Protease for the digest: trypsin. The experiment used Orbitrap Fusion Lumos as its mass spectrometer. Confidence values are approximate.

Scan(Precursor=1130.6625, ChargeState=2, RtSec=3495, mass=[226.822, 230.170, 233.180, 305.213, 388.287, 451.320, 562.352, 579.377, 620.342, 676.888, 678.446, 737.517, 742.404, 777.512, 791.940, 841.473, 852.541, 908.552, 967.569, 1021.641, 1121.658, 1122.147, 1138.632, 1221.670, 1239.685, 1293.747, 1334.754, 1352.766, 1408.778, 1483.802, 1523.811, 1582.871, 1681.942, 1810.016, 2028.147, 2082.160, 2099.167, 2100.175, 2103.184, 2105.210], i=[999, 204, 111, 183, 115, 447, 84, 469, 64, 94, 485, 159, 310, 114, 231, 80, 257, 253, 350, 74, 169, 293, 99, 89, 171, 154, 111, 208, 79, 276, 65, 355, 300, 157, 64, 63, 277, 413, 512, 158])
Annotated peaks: y1 +K[TMTpro] 451.320; y2 +Q 579.377; y3 +V 678.446; y4 +V 777.512; y5 +M 908.552; y6 +I 1021.641; y9 +GNT 1293.747; y10 +D 1408.778; y11 +D 1523.811; b1 +[TMTpro]-K[TMTpro] 737.517; b2 +D 852.541; b3 +D 967.569; b5 +GN 1138.632; b6 +T 1239.685; b6 2+ 620.342; b7 +I 1352.766; b7 2+ 676.888; b8 +M 1483.802; b8 2+ 742.404; b9 +V 1582.871; b9 2+ 791.940; b10 +V 1681.942; b10 2+ 841.473; b11 +Q 1810.016; y2-NH3 562.352; b6-H2O 1221.670; b7-H2O 1334.754; parent-H2O 2+ 1121.658; parent-NH3 2+ 1122.147; cleaved tag 305.213
Shortlist:
* [TMTpro]-K[TMTpro]DDGNTIMVVQK[TMTpro], high
Modified residues: a TMTpro tag on the N-terminus, a TMTpro tag on K1 and a TMTpro tag on K12 | Molecular formula: C80[13C]21H173N19[15N]6O29S | Calculated mass: 2259.3078 Da | Backbone bonds with an ion: 10 of 11 | Order not fixed by the main ion series: G4-N5